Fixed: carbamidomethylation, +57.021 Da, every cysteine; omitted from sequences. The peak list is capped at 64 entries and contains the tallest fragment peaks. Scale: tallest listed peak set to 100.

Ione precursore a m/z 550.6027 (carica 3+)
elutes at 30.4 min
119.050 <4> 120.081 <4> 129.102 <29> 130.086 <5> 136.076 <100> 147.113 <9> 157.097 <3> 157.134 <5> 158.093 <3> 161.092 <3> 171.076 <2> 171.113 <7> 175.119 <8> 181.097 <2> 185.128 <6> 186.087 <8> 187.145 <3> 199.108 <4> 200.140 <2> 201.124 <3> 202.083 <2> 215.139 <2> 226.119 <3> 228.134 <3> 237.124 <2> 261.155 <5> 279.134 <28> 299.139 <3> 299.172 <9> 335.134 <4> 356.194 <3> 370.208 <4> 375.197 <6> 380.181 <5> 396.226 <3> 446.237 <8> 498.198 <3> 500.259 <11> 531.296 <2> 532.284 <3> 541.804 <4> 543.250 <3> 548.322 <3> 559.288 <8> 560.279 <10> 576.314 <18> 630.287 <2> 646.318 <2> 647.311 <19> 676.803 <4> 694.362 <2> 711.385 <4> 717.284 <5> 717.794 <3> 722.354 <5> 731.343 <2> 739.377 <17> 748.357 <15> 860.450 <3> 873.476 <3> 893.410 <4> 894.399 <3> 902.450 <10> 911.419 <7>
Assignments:
* 129.102 = y1-H2O
* 130.086 = y1-NH3
* 136.076 = Imm-Y
* 147.113 = y1
* 158.093 = int(NA-CO)
* 171.113 = int(IG)
* 186.087 = int(NA)
* 202.083 = int(SN)
* 261.155 = y2
* 335.134 = int(GNY)
* 375.197 = y3
* 396.226 = b4-NH3
* 446.237 = y4
* 498.198 = int(GNYY)
* 543.250 = y5-NH3
* 548.322 = a5
* 559.288 = b5-NH3
* 560.279 = y5
* 576.314 = b5
* 630.287 = y6-NH3
* 647.311 = y6
* 711.385 = a6
* 722.354 = b6-NH3
* 739.377 = b6
* 748.357 = y7
* 893.410 = y8-H2O
* 894.399 = y8-NH3
* 902.450 = b7
* 911.419 = y8
Match: KIGNYYYTSNANNK (almost certain, 99%)
Calculated monoisotopic mass: 1648.7845 Da
Mass error: +1.1 ppm
Protein's organism: Giardia intestinalis
Order not fixed by the main ion series: K1-Y5

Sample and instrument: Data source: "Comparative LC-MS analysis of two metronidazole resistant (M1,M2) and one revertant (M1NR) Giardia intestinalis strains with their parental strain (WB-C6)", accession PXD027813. The sample under study is from Giardia lamblia ATCC 50803. Trophozoites grown to 80% confluence in TYI-S-33, PBS-washed pellets lysed in octyl glucopyranoside/6 M urea, reduced, alkylated, on-filter trypsin digest; label-free 150 min C18 reversed-phase gradient on Q Exactive Plus Orbitrap. The sample was digested using trypsin. The instrument was Q Exactive Plus, and the fragmentation method was HCD.